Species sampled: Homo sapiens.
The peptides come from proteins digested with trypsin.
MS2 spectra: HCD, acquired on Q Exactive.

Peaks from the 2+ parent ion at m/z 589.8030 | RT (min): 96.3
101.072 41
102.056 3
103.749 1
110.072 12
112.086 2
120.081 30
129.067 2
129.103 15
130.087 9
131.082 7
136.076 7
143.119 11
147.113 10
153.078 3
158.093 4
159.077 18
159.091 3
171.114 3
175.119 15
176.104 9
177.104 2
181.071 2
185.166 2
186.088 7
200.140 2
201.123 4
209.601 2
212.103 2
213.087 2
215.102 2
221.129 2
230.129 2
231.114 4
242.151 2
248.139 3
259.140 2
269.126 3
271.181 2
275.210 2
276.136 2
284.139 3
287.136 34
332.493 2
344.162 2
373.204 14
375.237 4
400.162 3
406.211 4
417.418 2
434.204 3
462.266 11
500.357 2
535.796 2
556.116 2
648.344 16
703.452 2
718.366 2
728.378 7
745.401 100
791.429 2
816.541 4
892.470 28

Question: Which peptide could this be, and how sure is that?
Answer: TGQFPWSSLR
Estimated confidence: near certain
Not ruled out: n/a

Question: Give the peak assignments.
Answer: imm. Q 101.072, imm. R-NH3 112.086, imm. F 120.081, a2 131.082, y1-NH3 158.093, b2 159.077, imm. W 159.091, y1 175.119, internal-GQ 186.088, internal-SL 201.123, internal-QF-CO 248.139, a3 259.140, b3-H2O 269.126, y2-NH3 271.181, internal-QF 276.136, internal-PW 284.139, b3 287.136, y6²⁺ 373.204, y3 375.237, a4 406.211, b4 434.204, y4 462.266, y5 648.344, y6-NH3 728.378, y6 745.401, y7 892.470

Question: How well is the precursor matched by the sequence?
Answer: Referenced to the computed m/z of 589.8013, the error is +2.9 ppm.

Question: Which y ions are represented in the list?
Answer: y1, y3, y4, y5, y6 and y7.

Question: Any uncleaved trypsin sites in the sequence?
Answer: Zero.